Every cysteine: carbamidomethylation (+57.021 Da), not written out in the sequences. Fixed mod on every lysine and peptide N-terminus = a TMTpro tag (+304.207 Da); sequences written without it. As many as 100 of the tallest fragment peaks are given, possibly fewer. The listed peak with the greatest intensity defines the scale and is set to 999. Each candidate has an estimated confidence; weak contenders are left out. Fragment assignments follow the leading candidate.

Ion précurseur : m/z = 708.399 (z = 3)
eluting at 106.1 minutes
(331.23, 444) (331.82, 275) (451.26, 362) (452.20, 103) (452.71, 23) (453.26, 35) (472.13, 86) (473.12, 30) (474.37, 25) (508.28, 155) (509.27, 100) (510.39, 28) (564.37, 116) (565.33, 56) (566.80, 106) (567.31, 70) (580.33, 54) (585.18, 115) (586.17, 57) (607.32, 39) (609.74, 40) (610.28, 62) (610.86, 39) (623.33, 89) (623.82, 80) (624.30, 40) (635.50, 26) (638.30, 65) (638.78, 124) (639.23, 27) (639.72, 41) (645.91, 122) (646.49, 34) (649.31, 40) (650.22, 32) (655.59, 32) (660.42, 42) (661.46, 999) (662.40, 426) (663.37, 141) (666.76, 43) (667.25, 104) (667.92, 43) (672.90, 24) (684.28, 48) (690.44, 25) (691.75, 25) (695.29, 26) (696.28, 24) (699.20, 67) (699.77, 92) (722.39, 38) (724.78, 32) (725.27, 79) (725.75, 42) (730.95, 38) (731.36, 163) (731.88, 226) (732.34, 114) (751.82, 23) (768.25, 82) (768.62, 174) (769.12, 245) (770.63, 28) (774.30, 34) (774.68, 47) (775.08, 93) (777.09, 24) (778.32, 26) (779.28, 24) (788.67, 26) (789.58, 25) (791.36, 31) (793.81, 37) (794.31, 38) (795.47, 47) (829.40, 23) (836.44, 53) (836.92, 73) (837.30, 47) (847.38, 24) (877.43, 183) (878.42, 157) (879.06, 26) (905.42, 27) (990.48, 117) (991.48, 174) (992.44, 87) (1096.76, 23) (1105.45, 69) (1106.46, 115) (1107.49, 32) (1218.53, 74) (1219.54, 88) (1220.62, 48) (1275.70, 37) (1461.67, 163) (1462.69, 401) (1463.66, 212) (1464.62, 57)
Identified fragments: 451.26 y1+ | 661.46 y3+ | 331.23 y3++ | 667.25 y9++ | 1461.67 y10+ | 731.36 y10++ | 836.44 y12++ | 791.36 b4+ | 905.42 b5+ | 638.78 b8++ | 1462.69 b10+ | 877.43 a5+ | 1463.66 b10+ 13C
Putative peptide: M(ox)PLENLEEEGLPK, probability 0.55 or M(ox)PLENLEEEGPLK, probability 0.30 or anything else, probability 0.15
These differ by one swap of neighbours.
Measured neutral mass: 2122.175 Da

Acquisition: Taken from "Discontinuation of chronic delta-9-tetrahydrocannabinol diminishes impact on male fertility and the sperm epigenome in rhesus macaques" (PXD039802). The sample comes from Macaca mulatta. Experimental condition: run type: fraction series; material: seminal fluid; mixed conditions: pre-THC, moderate THC, heavy THC and post-discontinuation samples plus pooled reference. Cleavage enzyme: trypsin. Recorded on Orbitrap Fusion. Low-resolution MS/MS; allow 0.5 m/z on fragment masses.